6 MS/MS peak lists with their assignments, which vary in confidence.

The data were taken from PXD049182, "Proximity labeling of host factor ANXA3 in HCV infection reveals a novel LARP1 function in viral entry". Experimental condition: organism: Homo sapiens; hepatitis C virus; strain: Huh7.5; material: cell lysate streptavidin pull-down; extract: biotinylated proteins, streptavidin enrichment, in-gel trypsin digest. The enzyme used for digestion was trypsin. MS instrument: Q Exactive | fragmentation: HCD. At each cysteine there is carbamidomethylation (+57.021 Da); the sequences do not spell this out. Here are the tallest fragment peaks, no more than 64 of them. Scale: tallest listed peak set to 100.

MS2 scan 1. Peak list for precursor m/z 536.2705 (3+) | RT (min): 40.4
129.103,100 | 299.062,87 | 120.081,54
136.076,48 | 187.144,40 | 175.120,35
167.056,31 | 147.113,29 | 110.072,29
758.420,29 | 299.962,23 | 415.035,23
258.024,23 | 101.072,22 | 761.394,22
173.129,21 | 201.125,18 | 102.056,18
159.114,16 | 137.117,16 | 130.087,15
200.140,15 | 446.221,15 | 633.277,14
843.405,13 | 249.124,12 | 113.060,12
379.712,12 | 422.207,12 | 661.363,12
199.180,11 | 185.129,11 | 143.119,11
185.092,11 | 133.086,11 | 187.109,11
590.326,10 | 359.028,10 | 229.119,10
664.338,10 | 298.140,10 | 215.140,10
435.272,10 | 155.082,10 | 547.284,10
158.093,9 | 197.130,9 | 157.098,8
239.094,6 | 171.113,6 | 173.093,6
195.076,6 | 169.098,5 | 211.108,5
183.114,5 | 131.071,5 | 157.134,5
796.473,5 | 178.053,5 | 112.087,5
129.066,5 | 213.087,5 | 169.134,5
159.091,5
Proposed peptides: {"TLKPGSM[Oxidation]DPNDFLR": "90%"}
Modifications: oxidation on M7; Elemental formula: C69H111N19O23S; Theoretical neutral mass: 1605.7821 Da; Explained intensity: 19%; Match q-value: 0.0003; Residues whose order the peaks leave open: T1-L2, K3-D8, N10-D11, F12-L13
Ions assigned: 112.087: imm. R-NH3 | 120.081: imm. F | 158.093: y1-NH3 | 175.120: y1 | 187.144: a2 | 197.130: b2-H2O | 215.140: b2 | 435.272: y3 | 664.338: y5 | 761.394: y6

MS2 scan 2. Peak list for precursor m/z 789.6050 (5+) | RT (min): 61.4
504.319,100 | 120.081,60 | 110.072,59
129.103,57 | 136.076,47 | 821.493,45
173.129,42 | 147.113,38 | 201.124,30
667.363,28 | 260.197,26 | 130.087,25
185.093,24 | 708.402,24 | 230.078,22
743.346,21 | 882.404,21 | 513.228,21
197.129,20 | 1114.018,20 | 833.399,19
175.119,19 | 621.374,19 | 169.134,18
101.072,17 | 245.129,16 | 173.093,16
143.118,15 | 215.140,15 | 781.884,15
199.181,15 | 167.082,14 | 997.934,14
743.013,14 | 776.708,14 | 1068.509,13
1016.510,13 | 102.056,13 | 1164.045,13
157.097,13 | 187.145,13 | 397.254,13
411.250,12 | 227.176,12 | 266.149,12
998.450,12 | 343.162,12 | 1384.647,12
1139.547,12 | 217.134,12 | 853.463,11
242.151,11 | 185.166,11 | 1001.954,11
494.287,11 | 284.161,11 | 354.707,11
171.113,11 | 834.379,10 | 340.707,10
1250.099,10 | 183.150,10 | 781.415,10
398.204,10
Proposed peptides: {"TVKHELLPSVNDITAVGPAHFYATNDHYFSDPFLK": "90%"}
Modifications: none; Elemental formula: C183H267N45O53; Theoretical neutral mass: 3942.9581 Da; Explained intensity: 77%; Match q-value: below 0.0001; Residues whose order the peaks leave open: T1-V2, K3-L6, P8-D12, T14-V16, G17-H27, Y28-D31, P32-F33
Ions assigned: 102.056: imm. E | 110.072: imm. H | 120.081: imm. F | 129.103: y1-H2O | 130.087: y1-NH3 | 136.076: imm. Y | 143.118: internal AV-CO | 147.113: y1 | 157.097: internal VG | 167.082: internal PS-H2O | 171.113: internal AV | 173.093: internal TA | 173.129: a2 | 185.093: internal PS | 187.145: internal IT-CO | 197.129: internal IT-H2O | 199.181: internal LL-CO | 201.124: b2 | 215.140: internal IT | 217.134: internal PF-CO | 227.176: internal LL | 230.078: internal ND | 245.129: internal PF | 260.197: y2 | 266.149: internal PSV-H2O | 284.161: internal PSV | 343.162: internal NDI | 354.707: b6^2+ | 398.204: internal PSVN | 411.250: b7^2+ | 494.287: b9-H2O^2+ | 504.319: y4 | 513.228: internal PSVND | 667.363: b12^2+ | 708.402: b6 | 743.013: y19^3+ | 743.346: y19^3+ isotope | 821.493: b7 | 833.399: y22^3+ | 1016.510: y8 | 1114.018: y19^2+

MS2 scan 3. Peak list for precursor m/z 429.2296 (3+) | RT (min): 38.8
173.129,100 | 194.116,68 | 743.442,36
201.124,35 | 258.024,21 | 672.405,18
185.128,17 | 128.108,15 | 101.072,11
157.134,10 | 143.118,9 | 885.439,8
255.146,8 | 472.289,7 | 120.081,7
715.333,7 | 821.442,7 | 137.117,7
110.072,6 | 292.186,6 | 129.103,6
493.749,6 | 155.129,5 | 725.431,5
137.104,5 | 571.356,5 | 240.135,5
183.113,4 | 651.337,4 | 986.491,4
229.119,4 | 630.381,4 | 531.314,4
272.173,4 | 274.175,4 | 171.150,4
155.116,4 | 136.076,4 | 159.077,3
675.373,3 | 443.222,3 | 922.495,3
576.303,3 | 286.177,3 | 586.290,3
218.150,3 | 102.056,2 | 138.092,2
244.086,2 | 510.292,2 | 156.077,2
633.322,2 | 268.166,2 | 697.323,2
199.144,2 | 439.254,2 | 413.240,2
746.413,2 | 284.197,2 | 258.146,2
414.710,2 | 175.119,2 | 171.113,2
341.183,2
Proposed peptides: {"TVTVPMYRYR": "65%", "TVVTPMYRYR": "15%"}
The peaks leave doubt about the order of one residue pair.
Ions assigned (best match): 136.076: imm. Y | 173.129: a2 | 175.119: y1 | 183.113: b2-H2O | 201.124: b2 | 274.175: a3 | 443.222: y6^2+ | 885.439: y6

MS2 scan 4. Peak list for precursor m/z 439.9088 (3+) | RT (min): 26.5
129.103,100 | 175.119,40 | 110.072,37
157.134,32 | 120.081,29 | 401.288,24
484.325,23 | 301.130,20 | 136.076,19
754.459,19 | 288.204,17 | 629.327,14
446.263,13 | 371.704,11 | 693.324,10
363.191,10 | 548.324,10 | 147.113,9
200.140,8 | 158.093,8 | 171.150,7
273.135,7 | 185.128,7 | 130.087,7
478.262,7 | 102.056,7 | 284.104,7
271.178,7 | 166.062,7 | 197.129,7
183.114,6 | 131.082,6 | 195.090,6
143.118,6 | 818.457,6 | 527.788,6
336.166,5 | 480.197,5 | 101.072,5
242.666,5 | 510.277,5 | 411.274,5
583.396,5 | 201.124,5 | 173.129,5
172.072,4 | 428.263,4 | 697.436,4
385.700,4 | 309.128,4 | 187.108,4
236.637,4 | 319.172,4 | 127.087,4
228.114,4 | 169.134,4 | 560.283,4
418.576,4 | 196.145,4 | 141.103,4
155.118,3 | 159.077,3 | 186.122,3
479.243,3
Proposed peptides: {"AKYHGNVM[Oxidation]LLR": "98%"}
Modifications: oxidation on M8; Elemental formula: C58H96N18O15S; Theoretical neutral mass: 1316.7023 Da; Explained intensity: 39%; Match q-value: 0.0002; Residues whose order the peaks leave open: A1-K2, G5-N6
Ions assigned: 110.072: imm. H | 136.076: imm. Y | 158.093: y1-NH3 | 175.119: y1 | 183.114: b2-NH3 | 200.140: b2 | 271.178: y2-NH3 | 288.204: y2 | 336.166: b6^2+ | 385.700: b7^2+ | 401.288: y3 | 418.576: precursor-CH4SO^3+ | 446.263: y8-CH4SO^2+ | 478.262: y8^2+ | 484.325: y4-CH4SO | 548.324: y4 | 583.396: y5-CH4SO | 697.436: y6-CH4SO | 754.459: y7-CH4SO | 818.457: y7

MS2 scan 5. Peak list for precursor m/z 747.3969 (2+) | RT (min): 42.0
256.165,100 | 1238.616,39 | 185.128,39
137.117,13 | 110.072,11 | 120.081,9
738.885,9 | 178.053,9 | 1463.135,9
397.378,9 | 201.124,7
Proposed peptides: {"ALAALDAFALNM[Oxidation]TR": "60%"}
Ions assigned: 120.081: imm. F | 185.128: b2 | 256.165: b3 | 738.885: precursor-NH3^2+ | 1238.616: y11

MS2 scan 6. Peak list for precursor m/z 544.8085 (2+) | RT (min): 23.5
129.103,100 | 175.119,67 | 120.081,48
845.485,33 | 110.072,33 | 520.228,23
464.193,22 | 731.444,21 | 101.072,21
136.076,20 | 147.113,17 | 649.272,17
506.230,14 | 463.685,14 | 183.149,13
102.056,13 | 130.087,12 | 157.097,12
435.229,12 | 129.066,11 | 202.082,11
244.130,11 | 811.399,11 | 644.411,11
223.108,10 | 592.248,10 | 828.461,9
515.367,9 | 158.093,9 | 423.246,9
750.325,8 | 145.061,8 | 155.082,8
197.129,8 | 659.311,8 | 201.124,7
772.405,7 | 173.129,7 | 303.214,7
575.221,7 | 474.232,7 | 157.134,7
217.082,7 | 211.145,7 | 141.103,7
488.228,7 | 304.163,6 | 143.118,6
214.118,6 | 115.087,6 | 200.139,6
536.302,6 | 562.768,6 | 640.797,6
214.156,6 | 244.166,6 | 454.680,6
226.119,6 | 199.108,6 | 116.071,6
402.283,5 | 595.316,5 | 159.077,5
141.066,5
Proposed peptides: {"SGVNSELVKR": "99%"}
Modifications: none; Elemental formula: C45H81N15O16; Theoretical neutral mass: 1087.5986 Da; Explained intensity: 26%; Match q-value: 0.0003; Residues whose order the peaks leave open: S1-G2
Ions assigned: 102.056: imm. E | 145.061: b2 | 158.093: y1-NH3 | 175.119: y1 | 226.119: b3-H2O | 244.130: b3 | 303.214: y2 | 402.283: y3 | 423.246: y7^2+ | 515.367: y4 | 644.411: y5 | 731.444: y6 | 828.461: y7-NH3 | 845.485: y7